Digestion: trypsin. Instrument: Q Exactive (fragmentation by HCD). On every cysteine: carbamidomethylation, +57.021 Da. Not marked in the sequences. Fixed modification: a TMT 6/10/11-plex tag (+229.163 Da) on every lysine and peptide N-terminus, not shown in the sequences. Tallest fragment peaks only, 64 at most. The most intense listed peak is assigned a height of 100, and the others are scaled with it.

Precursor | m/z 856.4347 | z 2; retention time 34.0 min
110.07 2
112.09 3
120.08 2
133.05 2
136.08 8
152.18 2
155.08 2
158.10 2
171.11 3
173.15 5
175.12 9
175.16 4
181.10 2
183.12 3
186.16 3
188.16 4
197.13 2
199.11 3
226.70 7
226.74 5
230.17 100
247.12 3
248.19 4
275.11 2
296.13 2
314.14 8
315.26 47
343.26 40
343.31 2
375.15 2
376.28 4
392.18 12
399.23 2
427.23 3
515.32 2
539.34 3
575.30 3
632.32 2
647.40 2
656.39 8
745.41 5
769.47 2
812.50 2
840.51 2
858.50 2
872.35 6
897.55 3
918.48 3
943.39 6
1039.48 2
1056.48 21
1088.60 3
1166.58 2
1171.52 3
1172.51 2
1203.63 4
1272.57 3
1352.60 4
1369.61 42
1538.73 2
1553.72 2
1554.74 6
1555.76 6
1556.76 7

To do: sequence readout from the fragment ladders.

The precursor at m/z 856.4347, charge 2+, has a neutral mass of 1710.855 Da.

Beginning at water plus a proton (19.018), read the y ions from the C-terminus:
y1 175.12: +156.10 = R
y3 392.18: +217.06 = a gap that could be C(+57.02) + G
y? 872.35: +480.17 = a gap of unknown composition
y? 943.39: +71.04 = A
y? 1056.48: +113.09 = L/I
y? 1171.52: +115.04 = D
y? 1272.57: +101.05 = T
y? 1369.61: +97.04 = P
Final y -> MH+: 342.25 = L/I with the terminal +229.16

b series from the N-terminal end, starting value H+ (1.007):
b1 343.26: +342.25 = L/I with the terminal +229.16
b? 656.39: +313.13 = a gap of unknown composition
b? 769.47: +113.08 = L/I
b? 840.51: +71.04 = A
b? 897.55: +57.04 = G

Between the cleavages of b 897.55 and y 392.18, by the precursor mass: 423.14 = a gap of unknown composition

Result: LPTDLAG[gap 423.14][gap 217.06]R, incomplete where a mass is shown. Mass does not tell L from I, so L stands for either.

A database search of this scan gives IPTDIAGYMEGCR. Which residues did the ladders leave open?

423.14: YME, 423.146 by calculation
217.06: GC[Carbamidomethyl], 217.052 by calculation
The peptide's calculated mass is 1710.827 Da.

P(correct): 99%
Labelled peaks: y1 = 175.12, y3 = 392.18, y7 = 872.35, y8 = 943.39, y9 = 1056.48, y10 = 1171.52, y11 = 1272.57, y12 = 1369.61, b1 = 343.26, b4 = 656.39, b5 = 769.47, b6 = 840.51, b7 = 897.55, y1-NH3 = 158.10, y3-NH3 = 375.15, y12-NH3 = 1352.60, a1 = 315.26, internal PT-CO = 171.11, internal PT-H2O = 181.10, internal PT = 199.11, internal PTD-H2O = 296.13, internal PTD = 314.14, internal PTDI = 427.23, R-NH3 immonium = 112.09, C(cam) immonium = 133.05, Y immonium = 136.08, intact tag = 230.17, y10 M+1 = 1172.51